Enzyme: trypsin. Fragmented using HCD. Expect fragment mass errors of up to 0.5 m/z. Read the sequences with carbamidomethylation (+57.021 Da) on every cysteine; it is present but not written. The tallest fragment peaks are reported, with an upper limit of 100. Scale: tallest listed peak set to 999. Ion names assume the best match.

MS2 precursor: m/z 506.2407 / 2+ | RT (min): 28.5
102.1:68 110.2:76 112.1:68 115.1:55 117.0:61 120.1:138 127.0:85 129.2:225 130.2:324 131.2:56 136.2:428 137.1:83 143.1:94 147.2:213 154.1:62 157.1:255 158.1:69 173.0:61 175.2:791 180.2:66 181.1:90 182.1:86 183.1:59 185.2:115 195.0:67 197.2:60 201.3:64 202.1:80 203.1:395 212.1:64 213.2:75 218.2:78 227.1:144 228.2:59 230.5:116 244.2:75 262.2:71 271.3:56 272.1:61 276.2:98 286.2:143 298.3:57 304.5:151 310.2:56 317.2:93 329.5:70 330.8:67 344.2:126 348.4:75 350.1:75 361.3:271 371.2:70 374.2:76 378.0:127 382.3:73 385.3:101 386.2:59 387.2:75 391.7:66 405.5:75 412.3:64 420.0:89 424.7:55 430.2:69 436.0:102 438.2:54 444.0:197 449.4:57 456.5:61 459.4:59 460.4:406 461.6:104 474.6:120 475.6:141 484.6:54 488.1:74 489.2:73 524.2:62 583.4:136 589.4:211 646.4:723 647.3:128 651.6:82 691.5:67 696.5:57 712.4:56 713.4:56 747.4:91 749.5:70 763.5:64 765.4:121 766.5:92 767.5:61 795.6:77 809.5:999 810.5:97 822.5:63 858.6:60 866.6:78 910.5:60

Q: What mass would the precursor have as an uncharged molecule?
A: 1010.467 Da = 2 × (m/z − 1.00728).

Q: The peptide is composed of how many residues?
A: Peptide length = 9 residues.

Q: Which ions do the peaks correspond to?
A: 361.3 (y3 +ADR), 460.4 (y4 +V), 589.4 (y5 +E), 646.4 (y6 +G), 809.5 (y7 +Y), 910.5 (y8 +T), 203.1 (b2 +TT), 157.1 (y1-18), 344.2 (y3-17), 185.2 (b2-18), 175.2 (y1 or a2), 136.2 (imm Y), 647.3 (y6 isotope), 810.5 (y7 isotope)

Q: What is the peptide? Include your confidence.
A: TTYGEVADR (prob. 99%)

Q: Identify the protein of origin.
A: Medium-chain fatty acid--CoA ligase (DR_2507, Q9RRI3), residues 75 to 83.

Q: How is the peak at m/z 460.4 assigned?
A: Peak at m/z 460.4, assigned y4: the last 4 residues (VADR), charge 1+.

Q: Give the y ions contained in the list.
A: y3, y4, y5, y6, y7 and y8.